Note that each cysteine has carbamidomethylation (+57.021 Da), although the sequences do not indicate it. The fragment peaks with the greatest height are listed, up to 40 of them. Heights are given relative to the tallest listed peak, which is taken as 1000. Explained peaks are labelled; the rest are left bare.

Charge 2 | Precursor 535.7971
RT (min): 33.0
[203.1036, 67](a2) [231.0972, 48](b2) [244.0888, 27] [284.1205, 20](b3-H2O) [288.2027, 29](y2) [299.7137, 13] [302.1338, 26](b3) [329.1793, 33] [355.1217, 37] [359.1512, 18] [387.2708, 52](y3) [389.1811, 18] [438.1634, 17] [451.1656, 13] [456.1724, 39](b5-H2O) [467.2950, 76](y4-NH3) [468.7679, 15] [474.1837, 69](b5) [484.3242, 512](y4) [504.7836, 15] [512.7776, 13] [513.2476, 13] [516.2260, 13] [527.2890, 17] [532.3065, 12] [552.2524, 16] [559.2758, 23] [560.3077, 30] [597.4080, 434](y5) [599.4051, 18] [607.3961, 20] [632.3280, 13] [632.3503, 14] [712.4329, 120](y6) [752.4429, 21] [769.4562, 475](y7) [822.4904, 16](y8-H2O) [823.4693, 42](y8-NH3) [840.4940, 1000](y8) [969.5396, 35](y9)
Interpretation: TEAGDLPVLR [99%]
Mods: none; Monoisotopic mass: 1069.5768 Da; Precursor mass error: +2.7 ppm; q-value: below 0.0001; Protein: Lipoprotein-releasing system ATP-binding protein LolD 2 (lolD2, Q9A6Z7); Location: 17-26; Residues the ladder does not order: L9-R10

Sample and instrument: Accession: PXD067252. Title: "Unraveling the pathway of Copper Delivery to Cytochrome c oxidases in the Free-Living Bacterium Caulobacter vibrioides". The sample originates from Caulobacter vibrioides NA1000. Conditions of this sample: strain: NA1000; material: whole cells. Protein digestion was performed with trypsin. Instrument for these spectra: timsTOF Pro.